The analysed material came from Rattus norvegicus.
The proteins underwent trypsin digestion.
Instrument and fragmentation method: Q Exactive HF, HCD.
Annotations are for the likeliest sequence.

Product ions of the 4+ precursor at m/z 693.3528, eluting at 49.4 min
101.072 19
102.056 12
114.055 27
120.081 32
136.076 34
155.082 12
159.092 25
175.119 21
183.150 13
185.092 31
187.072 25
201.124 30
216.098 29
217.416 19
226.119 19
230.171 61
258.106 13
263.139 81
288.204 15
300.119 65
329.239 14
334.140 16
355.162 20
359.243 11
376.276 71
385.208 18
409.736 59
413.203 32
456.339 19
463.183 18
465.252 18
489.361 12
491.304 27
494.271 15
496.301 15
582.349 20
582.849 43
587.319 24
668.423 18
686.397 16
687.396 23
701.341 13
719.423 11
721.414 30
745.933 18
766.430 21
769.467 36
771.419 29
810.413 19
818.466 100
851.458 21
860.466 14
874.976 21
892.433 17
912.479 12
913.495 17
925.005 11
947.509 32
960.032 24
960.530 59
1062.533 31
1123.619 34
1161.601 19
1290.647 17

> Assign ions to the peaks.
101.072 = Q immonium, 102.056 = E immonium, 114.055 = b1, 159.092 = W immonium, 175.119 = y1, 185.092 = b2, 226.119 = int AGP, 288.204 = y2, 300.119 = b3, 359.243 = y3, 385.208 = a4, 409.736 = y7++, 413.203 = b4, 465.252 = y8-H2O++, 496.301 = y4, 701.341 = y12-NH3++, 721.414 = y6, 818.466 = y7, 947.509 = y8, 1062.533 = y9, 1161.601 = y10, 1290.647 = y11

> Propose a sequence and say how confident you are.
1. (+42.01)-AADISQWAGPLSLQEVDEPPQHALR [very strong, 99%]

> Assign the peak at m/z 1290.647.
The peak at m/z 1290.647 is the ion y11, which here means the last 11 residues (EVDEPPQHALR), charge 1+.

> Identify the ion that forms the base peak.
m/z 818.466 is due to y7, that is, the last 7 residues (PPQHALR), charge 1+.